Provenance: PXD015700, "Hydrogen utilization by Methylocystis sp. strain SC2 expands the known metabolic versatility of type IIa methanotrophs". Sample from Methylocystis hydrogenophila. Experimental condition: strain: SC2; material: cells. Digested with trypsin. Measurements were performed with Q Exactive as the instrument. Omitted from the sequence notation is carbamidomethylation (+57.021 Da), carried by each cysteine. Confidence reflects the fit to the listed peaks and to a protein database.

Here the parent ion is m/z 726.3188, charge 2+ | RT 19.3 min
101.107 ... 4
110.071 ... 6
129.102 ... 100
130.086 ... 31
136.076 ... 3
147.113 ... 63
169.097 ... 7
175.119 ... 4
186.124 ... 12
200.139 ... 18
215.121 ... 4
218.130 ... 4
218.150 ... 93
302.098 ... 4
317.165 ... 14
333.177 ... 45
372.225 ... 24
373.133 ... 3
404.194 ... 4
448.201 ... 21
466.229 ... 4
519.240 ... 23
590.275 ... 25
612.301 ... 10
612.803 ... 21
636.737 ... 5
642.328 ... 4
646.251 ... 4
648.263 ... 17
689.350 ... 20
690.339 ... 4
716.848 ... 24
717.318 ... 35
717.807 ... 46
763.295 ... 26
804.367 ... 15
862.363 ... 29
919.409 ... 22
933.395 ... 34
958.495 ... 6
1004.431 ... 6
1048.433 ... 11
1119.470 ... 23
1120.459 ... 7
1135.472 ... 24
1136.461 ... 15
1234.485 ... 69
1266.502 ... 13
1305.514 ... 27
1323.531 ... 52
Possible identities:
#1 KGMSEDDVAADDAK, confident
PTMs: none; Chemical formula: C57H94N16O26S; Calculated monoisotopic mass: 1450.6246 Da; Intensity explained: 86%; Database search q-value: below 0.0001; Protein match: Sec-independent protein translocase protein TatA (tatA, A0A3G8M3N6); Position in protein: 42-55
Assignments: 101.107: a(1) | 129.102: y(1)-H2O | 130.086: y(1)-NH3 | 147.113: y(1) | 169.097: b(2)-NH3 | 186.124: b(2) | 200.139: y(2)-H2O | 218.150: y(2) | 302.098: int ADD | 317.165: b(3) | 333.177: y(3) | 373.133: int AADD | 404.194: b(4) | 448.201: y(4) | 519.240: y(5) | 590.275: y(6) | 648.263: b(6) | 689.350: y(7) | 717.318: precursor-H2O(2+) | 717.807: precursor-NH3(2+) | 763.295: b(7) | 804.367: y(8) | 862.363: b(8) | 919.409: y(9) | 933.395: b(9) | 1004.431: b(10) | 1048.433: y(10) | 1119.470: b(11) | 1135.472: y(11) | 1234.485: b(12) | 1266.502: y(12) | 1305.514: b(13) | 1323.531: y(13)